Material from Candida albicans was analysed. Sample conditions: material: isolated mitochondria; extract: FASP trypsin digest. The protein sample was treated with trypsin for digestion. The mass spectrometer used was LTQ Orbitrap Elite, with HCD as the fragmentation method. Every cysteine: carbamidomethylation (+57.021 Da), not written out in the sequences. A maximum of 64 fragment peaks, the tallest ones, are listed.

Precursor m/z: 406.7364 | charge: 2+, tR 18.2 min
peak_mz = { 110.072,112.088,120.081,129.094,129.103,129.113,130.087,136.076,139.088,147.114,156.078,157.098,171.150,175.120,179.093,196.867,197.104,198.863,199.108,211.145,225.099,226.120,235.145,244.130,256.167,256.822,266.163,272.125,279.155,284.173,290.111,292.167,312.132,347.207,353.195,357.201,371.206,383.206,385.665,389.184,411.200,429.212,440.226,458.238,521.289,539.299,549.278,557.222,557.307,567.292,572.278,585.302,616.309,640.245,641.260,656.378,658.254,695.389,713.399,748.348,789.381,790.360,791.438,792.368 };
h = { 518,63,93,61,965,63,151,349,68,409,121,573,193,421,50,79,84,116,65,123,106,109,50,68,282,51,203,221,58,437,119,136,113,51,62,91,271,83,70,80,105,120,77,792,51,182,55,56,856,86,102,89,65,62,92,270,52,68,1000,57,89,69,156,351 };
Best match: VGVVSSHK
Estimated confidence: 99%
Modifications: none; Calculated mass: 811.4552 Da; Error: +3.7 ppm; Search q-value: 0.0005; Protein: Dolichyl-diphosphooligosaccharide--protein glycosyltransferase subunit 1 (OST1, A0A1D8PK87)
Peaks accounted for: {"imm(H)": 110.072, "a2": 129.103, "y1-NH3": 130.087, "b2-H2O": 139.088, "y1": 147.114, "b2": 157.098, "int. SH-CO": 197.104, "int. SH": 225.099, "b3": 256.167, "y2-H2O": 266.163, "y5²⁺": 279.155, "y2": 284.173, "int. SSH": 312.132, "y3-H2O": 353.195, "y7²⁺": 357.201, "y3": 371.206, "int. VSSH": 411.200, "y4-H2O": 440.226, "y4": 458.238, "y5-H2O": 539.299, "y5": 557.307, "y6": 656.378, "y7-H2O": 695.389, "y7": 713.399}